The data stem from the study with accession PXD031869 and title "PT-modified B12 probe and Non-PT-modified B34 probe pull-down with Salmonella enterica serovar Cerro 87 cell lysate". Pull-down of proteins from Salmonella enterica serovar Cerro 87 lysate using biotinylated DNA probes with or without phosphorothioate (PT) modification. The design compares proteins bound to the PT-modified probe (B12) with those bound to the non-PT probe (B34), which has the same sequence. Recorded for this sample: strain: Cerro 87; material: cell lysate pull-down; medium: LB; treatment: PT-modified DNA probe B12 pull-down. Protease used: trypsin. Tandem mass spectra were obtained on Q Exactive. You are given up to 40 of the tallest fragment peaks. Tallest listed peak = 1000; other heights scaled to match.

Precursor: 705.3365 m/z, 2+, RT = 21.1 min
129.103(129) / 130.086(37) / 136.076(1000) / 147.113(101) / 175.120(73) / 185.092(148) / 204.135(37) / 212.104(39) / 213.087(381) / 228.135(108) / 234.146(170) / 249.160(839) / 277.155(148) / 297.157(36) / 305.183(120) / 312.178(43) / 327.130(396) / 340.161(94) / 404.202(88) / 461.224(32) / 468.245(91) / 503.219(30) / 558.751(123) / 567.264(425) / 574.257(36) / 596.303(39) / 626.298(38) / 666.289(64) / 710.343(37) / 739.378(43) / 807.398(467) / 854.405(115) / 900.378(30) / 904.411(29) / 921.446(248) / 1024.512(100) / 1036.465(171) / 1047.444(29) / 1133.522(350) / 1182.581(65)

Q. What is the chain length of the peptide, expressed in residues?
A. The peptide is 12 residues long.

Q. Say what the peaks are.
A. 147.113 is y1+; 234.146 is y2+; 305.183 is y3+; 468.245 is y4+; 596.303 is y5+; 710.343 is y6+; 807.398 is y7+; 404.202 is y7++; 921.446 is y8+; 461.224 is y8++; 1036.465 is y9+; 1133.522 is y10+; 567.264 is y10++; 277.155 is b2+; 129.103 is y1-H2O+; 130.086 is y1-NH3+; 904.411 is y8-NH3+; 558.751 is y10-NH3++; 249.160 is a2+; 185.092 is internal PD-CO; 212.104 is internal NP; 213.087 is internal PD; 327.130 is internal PDN; 340.161 is internal PNQ; 574.257 is internal PNQYA; 136.076 is immonium Y

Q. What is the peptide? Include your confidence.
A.
* YLPDNPNQYASK	99%

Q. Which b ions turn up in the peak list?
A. b2.

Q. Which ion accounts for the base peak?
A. The peak at m/z 136.076 comes from immonium Y, that is, the immonium ion of tyrosine.

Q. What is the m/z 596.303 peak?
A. The identity of the m/z 596.303 peak is y5+: the last 5 residues (QYASK), charge 1+.

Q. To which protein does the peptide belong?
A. DNA topoisomerase 1 (topA, P0A2I1, Salmonella typhimurium), residues 347 to 358 (other genes whose proteins hold it: 1).